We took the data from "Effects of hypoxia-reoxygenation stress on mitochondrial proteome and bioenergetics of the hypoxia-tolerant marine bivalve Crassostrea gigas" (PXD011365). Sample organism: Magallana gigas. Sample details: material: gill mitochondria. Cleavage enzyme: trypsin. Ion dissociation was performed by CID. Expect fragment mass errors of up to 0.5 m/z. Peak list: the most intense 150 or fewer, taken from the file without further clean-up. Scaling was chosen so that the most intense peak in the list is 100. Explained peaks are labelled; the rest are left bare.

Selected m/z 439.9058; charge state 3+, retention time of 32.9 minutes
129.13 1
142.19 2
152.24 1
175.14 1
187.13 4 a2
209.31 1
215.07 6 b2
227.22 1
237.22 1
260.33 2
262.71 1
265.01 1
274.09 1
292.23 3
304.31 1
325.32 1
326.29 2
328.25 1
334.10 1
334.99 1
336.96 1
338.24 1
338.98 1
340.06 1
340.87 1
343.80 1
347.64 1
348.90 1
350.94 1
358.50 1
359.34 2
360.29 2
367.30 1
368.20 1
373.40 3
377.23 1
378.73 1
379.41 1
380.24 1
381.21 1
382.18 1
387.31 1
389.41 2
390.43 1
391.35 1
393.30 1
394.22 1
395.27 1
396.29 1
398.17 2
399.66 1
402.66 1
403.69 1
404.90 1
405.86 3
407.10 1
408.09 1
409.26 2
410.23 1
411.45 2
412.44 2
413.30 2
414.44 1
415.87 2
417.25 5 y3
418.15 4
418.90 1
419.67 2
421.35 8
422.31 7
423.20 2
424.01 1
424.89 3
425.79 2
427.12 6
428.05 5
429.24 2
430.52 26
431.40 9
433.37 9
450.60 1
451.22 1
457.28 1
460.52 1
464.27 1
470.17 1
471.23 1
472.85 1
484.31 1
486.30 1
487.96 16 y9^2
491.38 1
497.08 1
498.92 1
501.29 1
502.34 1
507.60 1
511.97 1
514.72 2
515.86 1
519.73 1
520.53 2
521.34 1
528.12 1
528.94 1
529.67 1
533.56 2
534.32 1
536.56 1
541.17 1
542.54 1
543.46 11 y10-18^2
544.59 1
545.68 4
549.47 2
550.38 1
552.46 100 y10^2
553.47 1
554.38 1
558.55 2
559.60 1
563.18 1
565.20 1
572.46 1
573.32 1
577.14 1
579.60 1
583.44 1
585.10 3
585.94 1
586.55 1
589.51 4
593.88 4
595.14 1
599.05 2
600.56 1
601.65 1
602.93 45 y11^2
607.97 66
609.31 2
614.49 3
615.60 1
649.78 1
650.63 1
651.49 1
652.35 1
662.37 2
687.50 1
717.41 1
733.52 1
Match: LTESGIKGDLER
Confidence in the match: 99%
Mods: none; Chemical formula: C55H96N16O21; Monoisotopic mass: 1316.6936 Da; Matched intensity: 37%; Bonds covered: 4 of 11